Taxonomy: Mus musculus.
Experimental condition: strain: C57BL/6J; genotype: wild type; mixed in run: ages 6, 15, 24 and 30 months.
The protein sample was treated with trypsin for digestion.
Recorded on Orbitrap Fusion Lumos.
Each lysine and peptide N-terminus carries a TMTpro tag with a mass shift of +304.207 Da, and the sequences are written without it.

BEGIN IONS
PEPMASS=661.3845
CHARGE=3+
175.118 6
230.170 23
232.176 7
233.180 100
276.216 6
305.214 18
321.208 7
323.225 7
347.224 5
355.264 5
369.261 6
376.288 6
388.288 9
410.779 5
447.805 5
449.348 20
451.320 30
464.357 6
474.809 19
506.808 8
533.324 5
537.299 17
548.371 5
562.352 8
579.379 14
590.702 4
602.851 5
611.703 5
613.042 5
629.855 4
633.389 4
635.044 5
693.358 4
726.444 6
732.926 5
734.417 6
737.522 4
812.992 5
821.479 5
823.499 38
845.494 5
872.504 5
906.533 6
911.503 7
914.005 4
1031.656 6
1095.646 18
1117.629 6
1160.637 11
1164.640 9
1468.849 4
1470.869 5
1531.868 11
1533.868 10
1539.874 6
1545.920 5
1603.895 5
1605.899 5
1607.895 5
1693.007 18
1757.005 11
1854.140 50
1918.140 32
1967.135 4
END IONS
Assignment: KM[Oxidation]QM[Oxidation]PFQK 99%
Modifications: oxidation on M2 and oxidation on M4 | Calculated mass: 1981.1311 Da | Precursor mass error: +0.3 ppm | Cleavages seen: 6 of 7 | Protein match: Galectin-9 (Lgals9, O08573) | Protein positions: 87-94 | Protein's organism: Mus musculus | Order not fixed by the main ion series: M2-Q3
Peak assignments:
305.214	cleaved tag
369.261	b1^2+
451.320	y1
506.808	b3^2+
562.352	y2-NH3
579.379	y2
726.444	y3
737.522	b1
823.499	y4
906.533	y5-CH4SO
1095.646	b4-CH4SO